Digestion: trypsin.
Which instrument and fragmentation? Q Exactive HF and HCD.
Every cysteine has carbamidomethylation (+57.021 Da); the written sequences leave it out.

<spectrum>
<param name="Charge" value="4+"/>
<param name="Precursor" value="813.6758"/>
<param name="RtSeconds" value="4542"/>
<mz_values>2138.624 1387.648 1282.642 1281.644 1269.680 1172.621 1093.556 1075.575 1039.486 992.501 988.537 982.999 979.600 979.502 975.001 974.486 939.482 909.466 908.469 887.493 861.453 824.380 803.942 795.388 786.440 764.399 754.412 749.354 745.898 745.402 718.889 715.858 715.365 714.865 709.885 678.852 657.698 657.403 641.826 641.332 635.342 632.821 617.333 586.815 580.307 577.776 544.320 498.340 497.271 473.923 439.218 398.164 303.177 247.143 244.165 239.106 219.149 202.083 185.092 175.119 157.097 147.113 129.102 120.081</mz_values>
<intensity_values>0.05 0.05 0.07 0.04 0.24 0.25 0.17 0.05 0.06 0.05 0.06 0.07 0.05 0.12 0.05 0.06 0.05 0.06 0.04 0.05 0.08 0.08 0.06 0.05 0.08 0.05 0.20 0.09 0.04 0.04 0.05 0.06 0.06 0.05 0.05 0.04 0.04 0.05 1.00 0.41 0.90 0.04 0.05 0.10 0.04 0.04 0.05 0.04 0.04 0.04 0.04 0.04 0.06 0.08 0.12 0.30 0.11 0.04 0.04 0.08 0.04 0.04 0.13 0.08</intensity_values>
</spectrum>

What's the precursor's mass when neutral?
Neutral mass: 3250.674 Da; formula: (m/z − 1.00728) × 4.

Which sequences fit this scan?
KQLKPTPVSPDGSTAVDSSSPPSTTELQIQR [secure]

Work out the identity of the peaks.
b2-H2O++: 120.081
int SP-CO: 157.097
y1: 175.119
int SP: 185.092
y2: 303.177
b4: 498.340
y4: 544.320
y10++: 586.815
y11++: 635.342
y5: 657.403
y12++: 678.852
b14-H2O++: 709.885
b14++: 718.889
b15-H2O++: 745.402
b15-NH3++: 745.898
b15++: 754.412
y6: 786.440
b16++: 803.942
b17++: 861.453
y7: 887.493
b19-H2O++: 939.482
b9: 979.600
b20-H2O++: 982.999
y8: 988.537
y9: 1075.575
y10: 1172.621
y11: 1269.680

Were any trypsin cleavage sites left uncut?
1 skipped, after K1.

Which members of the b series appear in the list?
b4, b9, b14, b15, b16 and b17.

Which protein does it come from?
AT3g61870/F21F14_40 (F21F14.40, Q9M277, Arabidopsis thaliana), residues 127 to 157; it is shared, with other genes numbering 2.

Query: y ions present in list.
y1, y2, y4, y5, y6, y7, y8, y9, y10, y11 and y12.